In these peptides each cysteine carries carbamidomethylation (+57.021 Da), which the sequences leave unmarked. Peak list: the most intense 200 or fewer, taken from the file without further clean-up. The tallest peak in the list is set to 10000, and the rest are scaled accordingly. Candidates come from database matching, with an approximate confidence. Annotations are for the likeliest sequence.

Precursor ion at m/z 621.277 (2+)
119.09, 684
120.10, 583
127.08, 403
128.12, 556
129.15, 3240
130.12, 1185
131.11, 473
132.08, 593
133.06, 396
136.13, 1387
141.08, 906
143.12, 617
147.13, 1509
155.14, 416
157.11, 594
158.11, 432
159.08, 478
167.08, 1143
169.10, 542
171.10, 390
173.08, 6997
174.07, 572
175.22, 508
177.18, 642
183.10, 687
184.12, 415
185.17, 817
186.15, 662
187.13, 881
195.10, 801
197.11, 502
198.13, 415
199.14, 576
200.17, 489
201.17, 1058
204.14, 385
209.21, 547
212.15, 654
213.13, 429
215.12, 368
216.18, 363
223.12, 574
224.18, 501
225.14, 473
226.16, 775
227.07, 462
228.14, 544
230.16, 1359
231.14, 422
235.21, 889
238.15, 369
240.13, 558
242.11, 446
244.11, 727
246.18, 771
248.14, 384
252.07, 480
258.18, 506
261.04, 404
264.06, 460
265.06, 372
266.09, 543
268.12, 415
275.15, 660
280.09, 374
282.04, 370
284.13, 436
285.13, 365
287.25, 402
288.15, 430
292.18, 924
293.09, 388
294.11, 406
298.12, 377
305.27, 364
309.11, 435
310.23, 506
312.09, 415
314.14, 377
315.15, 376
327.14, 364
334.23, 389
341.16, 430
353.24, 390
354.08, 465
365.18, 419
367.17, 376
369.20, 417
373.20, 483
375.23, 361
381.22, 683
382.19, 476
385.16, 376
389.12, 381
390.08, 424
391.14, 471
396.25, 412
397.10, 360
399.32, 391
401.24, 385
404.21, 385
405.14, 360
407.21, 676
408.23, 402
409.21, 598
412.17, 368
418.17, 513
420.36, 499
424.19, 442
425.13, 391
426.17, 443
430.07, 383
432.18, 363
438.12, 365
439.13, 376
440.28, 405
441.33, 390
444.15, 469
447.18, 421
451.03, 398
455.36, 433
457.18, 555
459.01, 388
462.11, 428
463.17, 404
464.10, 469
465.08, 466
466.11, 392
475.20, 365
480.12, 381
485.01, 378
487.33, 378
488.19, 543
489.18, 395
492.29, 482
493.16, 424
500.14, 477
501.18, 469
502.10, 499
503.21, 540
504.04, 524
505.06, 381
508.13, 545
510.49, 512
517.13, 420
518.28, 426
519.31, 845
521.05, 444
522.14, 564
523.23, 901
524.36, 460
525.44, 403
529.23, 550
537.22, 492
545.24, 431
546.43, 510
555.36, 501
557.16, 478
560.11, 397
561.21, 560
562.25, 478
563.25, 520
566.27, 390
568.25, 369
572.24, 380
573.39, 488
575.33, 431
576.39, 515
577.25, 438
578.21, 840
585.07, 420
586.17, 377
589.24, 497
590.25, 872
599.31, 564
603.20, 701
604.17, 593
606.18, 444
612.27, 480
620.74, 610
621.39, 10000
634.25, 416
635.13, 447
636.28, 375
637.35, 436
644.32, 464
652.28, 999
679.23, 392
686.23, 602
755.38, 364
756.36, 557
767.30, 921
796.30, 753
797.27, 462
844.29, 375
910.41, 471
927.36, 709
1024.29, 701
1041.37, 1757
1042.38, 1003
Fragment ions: y1 at 147.13 | y2 at 246.18 | y3 at 409.21 | y4 at 523.23 | y5 at 652.28 | y6 at 767.30 | y7 at 927.36 | y8 at 1041.37 | b2 at 201.17 | b4 at 475.20 | b5 at 590.25 | y1-H2O at 129.15 | y5-H2O at 634.25 | b2-H2O at 183.10 | b3-NH3 at 298.12 | b4-H2O at 457.18 | b5-H2O at 572.24 | a2 at 173.08 | a4 at 447.18 | immonium Y at 136.13 | y8 13C at 1042.38
Proposed peptide: SINCDENYVK
ID confidence: firm
Modifications: only the fixed ones
Formula: C51H80N14O20S
Calculated monoisotopic mass: 1240.5394 Da
Intensity explained: 21%
Order not shown by the fragments: S1-I2

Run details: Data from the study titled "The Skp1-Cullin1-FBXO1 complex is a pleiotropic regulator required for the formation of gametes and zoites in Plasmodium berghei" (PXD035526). Derived from Plasmodium berghei anka. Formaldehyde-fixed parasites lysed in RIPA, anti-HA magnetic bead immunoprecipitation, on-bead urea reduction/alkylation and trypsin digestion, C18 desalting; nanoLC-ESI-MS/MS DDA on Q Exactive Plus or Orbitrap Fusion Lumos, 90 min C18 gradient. Fragment tolerance: 0.5 m/z.